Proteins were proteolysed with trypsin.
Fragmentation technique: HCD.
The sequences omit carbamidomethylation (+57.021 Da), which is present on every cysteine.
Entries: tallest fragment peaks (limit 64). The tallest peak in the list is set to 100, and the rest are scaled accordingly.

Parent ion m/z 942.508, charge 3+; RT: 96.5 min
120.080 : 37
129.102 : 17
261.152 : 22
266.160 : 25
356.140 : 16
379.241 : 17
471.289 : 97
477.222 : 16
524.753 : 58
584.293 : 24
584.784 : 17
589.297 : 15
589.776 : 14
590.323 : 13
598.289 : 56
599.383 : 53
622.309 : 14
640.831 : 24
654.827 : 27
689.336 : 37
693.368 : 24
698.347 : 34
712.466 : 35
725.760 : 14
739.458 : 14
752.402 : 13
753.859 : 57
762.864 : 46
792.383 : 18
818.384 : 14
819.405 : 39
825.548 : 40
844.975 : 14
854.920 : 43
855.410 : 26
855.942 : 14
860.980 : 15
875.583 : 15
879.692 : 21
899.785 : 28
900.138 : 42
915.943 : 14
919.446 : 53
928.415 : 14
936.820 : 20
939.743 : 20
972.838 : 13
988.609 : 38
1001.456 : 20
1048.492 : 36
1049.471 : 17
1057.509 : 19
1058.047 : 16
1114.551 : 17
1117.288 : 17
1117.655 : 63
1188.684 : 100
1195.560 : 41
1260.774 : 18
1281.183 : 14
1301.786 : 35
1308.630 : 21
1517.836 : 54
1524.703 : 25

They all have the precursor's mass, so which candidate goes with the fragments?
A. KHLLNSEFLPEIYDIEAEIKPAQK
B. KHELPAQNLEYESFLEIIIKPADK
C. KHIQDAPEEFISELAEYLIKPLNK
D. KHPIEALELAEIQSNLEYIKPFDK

C, sequence KHIQDAPEEFISELAEYLIKPLNK. Matched b and y ions: 4 for A, 1 for B, 25 for C and 1 for D.

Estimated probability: 99%
Marked peaks: 261.152 [y2 +NK]; 471.289 [y4 +PL]; 599.383 [y5 +K]; 712.466 [y6 +I]; 825.548 [y7 +L]; 988.609 [y8 +Y]; 1117.655 [y9 +E]; 1188.684 [y10 +A]; 1301.786 [y11 +L]; 1517.836 [y13 +SE]; 266.160 [b2 +KH]; 379.241 [b3 +I]; 693.368 [b6 +QDA]; 919.446 [b8 +PE]; 1048.492 [b9 +E]; 524.753 [b9++]; 1195.560 [b10 +F]; 598.289 [b10++]; 1308.630 [b11 +I]; 654.827 [b11++]; 698.347 [b12++ +S]; 1524.703 [b13 +E]; 762.864 [b13++]; 819.405 [b14++ +L]; 854.920 [b15++ +A]; 1057.509 [b18++ +EYL]; 129.102 [y1-H2O]; 1058.047 [y18-H2O++]; 589.776 [b10-NH3++]; 689.336 [b12-H2O++]; 753.859 [b13-H2O++]; 936.820 [parent-NH3+++]; 356.140 [int PEE]; 120.080 [F immonium]